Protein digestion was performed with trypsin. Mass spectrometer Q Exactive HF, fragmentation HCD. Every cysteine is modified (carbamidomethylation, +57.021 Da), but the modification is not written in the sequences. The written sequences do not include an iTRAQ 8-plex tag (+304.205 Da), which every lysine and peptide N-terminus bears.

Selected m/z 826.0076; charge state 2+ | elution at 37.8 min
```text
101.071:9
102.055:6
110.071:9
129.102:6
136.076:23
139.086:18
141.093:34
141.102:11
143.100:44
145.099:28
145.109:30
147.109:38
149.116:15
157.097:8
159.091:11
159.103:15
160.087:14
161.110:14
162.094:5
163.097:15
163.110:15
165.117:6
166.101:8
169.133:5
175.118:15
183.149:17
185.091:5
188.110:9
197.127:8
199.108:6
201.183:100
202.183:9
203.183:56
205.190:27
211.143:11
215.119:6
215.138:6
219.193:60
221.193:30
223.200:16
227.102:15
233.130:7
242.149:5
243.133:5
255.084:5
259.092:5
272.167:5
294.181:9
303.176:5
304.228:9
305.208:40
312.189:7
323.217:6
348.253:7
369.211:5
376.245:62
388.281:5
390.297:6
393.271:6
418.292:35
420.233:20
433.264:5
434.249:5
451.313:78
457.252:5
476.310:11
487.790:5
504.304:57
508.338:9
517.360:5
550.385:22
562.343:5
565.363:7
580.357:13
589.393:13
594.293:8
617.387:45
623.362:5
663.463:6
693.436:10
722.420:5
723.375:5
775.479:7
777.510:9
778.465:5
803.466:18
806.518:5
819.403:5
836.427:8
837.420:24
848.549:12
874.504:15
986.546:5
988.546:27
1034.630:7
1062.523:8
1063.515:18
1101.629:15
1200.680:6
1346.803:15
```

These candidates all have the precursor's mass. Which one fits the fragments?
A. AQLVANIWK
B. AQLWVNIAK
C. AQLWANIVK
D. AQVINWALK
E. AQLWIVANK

C, peptide AQLWANIVK. The counts of b and y ions that match are 5 for A, 7 for B, 13 for C, 3 for D and 8 for E.

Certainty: secure
Assignments:
451.31,y1
550.39,y2
663.46,y3
777.51,y4
848.55,y5
1034.63,y6
376.25,b1
504.30,b2
617.39,b3
803.47,b4
874.50,b5
988.55,b6
1101.63,b7
1200.68,b8
348.25,a1
476.31,a2
589.39,a3
101.07,imm. Q
159.09,imm. W